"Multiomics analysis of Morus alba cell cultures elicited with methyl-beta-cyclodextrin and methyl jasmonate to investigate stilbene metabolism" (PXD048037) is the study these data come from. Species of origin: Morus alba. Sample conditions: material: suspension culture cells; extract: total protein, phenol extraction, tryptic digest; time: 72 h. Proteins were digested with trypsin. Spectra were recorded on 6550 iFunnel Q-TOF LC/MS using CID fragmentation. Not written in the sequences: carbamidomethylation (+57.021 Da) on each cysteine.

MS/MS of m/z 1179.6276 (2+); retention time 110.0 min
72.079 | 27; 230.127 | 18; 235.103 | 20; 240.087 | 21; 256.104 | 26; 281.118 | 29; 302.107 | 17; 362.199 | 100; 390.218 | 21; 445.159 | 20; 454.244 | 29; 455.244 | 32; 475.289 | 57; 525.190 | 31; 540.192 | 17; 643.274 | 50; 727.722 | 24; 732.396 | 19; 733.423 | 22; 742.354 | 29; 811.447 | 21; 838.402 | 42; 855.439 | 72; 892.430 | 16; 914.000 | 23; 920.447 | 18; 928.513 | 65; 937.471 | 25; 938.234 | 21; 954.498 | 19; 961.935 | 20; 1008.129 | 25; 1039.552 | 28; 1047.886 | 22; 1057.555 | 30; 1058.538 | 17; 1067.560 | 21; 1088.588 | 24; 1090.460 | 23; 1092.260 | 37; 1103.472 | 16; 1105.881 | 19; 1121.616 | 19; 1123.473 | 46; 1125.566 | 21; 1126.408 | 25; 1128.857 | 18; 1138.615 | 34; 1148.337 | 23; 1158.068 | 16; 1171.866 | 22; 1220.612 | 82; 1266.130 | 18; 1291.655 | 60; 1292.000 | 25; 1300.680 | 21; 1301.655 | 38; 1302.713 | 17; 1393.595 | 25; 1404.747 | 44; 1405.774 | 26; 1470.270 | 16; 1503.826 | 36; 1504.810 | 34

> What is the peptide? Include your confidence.
VLNWDNIVLAYEPVWAIGTGK [near certain]

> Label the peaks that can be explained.
ion	m/z
Imm-V	72.079
y4	362.199
internal-PVWA	454.244
y5	475.289
y7	732.396
b6	742.354
b7-NH3	838.402
b7	855.439
y9	928.513
b8-NH3	937.471
b8	954.498
y10-H2O	1039.552
y10	1057.555
b9	1067.560
b10	1138.615
y11	1220.612
y12	1291.655
b11	1301.655
y13	1404.747
y14	1503.826

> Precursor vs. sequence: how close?
Error -0.6 ppm vs. calculated m/z 1179.6283.

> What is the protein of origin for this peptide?
Triosephosphate isomerase (L484_025239, W9S4U6, Morus notabilis), residues 155 to 175.

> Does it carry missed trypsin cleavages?
No missed cleavages.

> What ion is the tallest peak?
The peak at m/z 362.199 comes from y4, that is, the last 4 residues (GTGK), charge 1+.